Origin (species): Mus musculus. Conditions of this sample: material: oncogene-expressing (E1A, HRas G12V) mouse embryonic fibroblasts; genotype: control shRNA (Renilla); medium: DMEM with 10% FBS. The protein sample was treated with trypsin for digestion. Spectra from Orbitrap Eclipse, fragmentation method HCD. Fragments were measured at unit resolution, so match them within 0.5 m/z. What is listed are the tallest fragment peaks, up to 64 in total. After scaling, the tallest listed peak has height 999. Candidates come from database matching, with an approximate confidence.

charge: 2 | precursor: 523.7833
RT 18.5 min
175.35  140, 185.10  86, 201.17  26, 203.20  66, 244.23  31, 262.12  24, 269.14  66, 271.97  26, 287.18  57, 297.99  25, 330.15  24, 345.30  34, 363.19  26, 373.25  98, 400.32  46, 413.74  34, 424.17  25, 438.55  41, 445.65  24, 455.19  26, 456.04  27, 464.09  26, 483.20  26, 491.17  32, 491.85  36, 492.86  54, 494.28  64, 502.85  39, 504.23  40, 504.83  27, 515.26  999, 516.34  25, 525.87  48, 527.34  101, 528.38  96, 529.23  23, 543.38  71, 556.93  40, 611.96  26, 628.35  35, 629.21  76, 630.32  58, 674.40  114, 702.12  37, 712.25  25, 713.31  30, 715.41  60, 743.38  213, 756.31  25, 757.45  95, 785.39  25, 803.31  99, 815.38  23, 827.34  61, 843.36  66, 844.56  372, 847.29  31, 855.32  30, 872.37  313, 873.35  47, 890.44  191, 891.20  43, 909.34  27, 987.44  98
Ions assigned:
mz,ion
175.35,y1
244.23,b2
287.18,y2-NH3
345.30,a3
373.25,b3
400.32,y3-NH3
504.23,y4
543.38,b5
674.40,y6
743.38,b7
785.39,y7-H2O
803.31,y7
872.37,b8
890.44,y8
Sequence: RSEGLSLER (confidence 99%)
Modifications: none
Chemical formula: C42H75N15O16
Precursor error: +0.4 ppm
Intensity explained: 30%
Backbone bonds with an ion: 6 of 8
Protein: Hepatoma-derived growth factor-related protein 2 (Hdgfl2, Q3UMU9)
Residues: 449-457
Species: Mus musculus
Measured neutral mass: 1045.552 Da